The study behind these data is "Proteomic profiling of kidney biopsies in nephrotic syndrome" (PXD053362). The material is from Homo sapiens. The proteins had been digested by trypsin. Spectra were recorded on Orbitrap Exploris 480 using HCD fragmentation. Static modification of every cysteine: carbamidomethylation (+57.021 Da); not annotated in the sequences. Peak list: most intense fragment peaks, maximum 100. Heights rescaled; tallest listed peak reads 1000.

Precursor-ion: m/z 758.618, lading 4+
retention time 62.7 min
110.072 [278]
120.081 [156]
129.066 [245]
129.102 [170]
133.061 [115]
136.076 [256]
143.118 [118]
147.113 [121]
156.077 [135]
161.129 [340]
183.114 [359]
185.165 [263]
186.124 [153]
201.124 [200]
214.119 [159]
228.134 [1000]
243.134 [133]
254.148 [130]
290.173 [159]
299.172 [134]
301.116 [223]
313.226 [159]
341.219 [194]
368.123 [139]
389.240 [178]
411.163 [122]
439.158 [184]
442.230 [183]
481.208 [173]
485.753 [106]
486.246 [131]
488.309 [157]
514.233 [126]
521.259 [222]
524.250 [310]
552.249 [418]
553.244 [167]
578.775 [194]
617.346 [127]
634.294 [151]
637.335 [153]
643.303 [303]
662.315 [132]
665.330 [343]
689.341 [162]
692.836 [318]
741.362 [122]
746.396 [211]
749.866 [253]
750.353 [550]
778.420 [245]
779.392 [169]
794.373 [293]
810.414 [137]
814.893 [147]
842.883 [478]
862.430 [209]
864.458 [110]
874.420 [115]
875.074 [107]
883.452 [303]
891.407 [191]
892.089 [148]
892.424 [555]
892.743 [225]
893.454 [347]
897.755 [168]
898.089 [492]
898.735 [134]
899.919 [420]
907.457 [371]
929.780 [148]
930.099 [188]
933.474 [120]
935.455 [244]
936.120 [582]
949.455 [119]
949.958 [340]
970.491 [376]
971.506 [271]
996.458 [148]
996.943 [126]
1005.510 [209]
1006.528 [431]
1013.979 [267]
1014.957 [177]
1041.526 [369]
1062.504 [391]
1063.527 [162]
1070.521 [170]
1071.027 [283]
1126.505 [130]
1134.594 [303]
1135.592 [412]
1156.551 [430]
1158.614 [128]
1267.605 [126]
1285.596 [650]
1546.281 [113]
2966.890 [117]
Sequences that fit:
- AGVLADDHLIEVNGENVEDASHEEVVE[Methyl]K	75%
- AGVLADDHLIEVNGENVEDASHEEVVEK[Methyl]	15%
The fragments leave the site open.
Observed mass: 3030.443 Da
What each peak is, taking the likeliest candidate: y1 147.113; y2 290.173; y3 389.240; y4 488.309; y5 617.346; y6 746.396; y7 883.452; y7++ 442.230; y8 970.491; y8++ 485.753; y9 1041.526; y9++ 521.259; y10 1156.551; y10++ 578.775; y11 1285.596; y11++ 643.303; y12++ 692.836; y13++ 749.866; y15++ 842.883; y16++ 899.919; y17++ 949.455; y18++ 1013.979; y19++ 1070.521; y24+++ 897.755; y25+++ 935.455; b2 129.066; b3 228.134; b4 341.219; b11 1134.594; y1-H2O 129.102; y11-H2O 1267.605; y11-H2O++ 634.294; y16-NH3++ 891.407; a4 313.226; internal NGE 301.116; internal DDH 368.123; internal DASH 411.163; internal ADDH 439.158; internal DDHL 481.208; H immonium 110.072; y24+++ 13C 898.089; y19++ 13C 1071.027; b11 13C 1135.592